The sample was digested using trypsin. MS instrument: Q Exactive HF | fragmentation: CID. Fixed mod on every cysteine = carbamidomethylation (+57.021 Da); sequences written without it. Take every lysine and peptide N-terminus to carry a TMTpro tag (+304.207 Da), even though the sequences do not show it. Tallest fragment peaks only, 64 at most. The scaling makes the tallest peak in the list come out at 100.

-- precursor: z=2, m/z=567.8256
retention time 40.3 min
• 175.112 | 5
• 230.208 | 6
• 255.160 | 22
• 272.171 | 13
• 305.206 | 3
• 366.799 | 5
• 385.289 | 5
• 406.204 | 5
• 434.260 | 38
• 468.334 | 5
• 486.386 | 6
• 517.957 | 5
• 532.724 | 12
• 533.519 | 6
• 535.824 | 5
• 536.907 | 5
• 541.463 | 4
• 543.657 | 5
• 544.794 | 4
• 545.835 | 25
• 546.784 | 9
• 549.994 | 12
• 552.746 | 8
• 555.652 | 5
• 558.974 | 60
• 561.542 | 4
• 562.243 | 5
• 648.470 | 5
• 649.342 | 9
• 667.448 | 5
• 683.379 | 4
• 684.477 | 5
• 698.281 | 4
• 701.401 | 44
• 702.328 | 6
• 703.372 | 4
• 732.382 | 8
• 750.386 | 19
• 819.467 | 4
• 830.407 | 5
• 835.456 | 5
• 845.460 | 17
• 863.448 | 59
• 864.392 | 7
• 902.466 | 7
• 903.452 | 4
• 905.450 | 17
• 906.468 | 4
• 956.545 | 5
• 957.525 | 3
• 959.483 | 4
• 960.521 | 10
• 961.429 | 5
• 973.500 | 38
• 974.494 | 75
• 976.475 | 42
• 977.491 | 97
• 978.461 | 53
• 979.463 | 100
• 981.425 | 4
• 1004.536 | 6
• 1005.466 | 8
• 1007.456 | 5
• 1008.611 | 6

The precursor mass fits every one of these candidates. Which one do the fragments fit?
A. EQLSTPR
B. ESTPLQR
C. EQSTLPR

Answer: C, EQSTLPR. Tally of matched b and y ions: 6 for A, 4 for B and 8 for C.

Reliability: near certain, 98%
Fragment annotation:
175.112,y1
272.171,y2
701.401,y6
434.260,b1
649.342,b3
750.386,b4
863.448,b5
960.521,b6
683.379,y6-H2O
732.382,b4-H2O
845.460,b5-H2O
305.206,intact tag